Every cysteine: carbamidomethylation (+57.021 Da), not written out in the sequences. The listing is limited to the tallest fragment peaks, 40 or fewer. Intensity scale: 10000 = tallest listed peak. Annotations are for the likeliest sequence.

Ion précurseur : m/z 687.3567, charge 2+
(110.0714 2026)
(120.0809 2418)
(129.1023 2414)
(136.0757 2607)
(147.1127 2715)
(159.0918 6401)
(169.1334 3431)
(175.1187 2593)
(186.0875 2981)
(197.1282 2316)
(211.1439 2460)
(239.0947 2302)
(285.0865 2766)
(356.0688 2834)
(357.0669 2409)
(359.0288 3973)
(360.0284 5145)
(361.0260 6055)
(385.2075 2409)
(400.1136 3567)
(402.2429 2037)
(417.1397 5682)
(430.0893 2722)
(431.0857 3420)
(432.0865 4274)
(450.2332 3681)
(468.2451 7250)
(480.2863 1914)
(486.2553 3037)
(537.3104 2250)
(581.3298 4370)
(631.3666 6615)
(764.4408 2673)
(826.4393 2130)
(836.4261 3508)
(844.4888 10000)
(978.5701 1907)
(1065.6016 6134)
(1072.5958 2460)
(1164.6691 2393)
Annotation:
147.1127 → y1
844.4888 → y7
1072.5958 → y9
417.1397 → b3
129.1023 → y1-H2O
159.0918 → imm W
Peptide candidates: {"WDDIGGLEK(gg)VK": "90%"}
Chemical formula: C61H96N16O20; Precursor error: +0.1 ppm; Bond coverage: 4 of 10; Protein's organism: Phaffia rhodozyma; Observed mass: 1372.699 Da; Order not fixed by the main ion series: W1-D2, G5-V10
Looks chimeric with: IPVSTINIGPVHK/2 at m/z 687.91, with b2 211.1439, y5 537.3104, y7 764.4408, y9 978.5701, y10 1065.6016, y11 1164.6691

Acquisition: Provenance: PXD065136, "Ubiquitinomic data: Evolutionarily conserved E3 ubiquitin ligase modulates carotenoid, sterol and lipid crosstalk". Sample: Phaffia rhodozyma. Conditions of this sample: strain: CBS 6938; genotype: wild type; material: cells; time: 12 h culture; extract: K-ε-GG ubiquitin remnant peptide enrichment. Proteins were digested with trypsin. MS/MS on Q Exactive HF-X, fragmentation by HCD.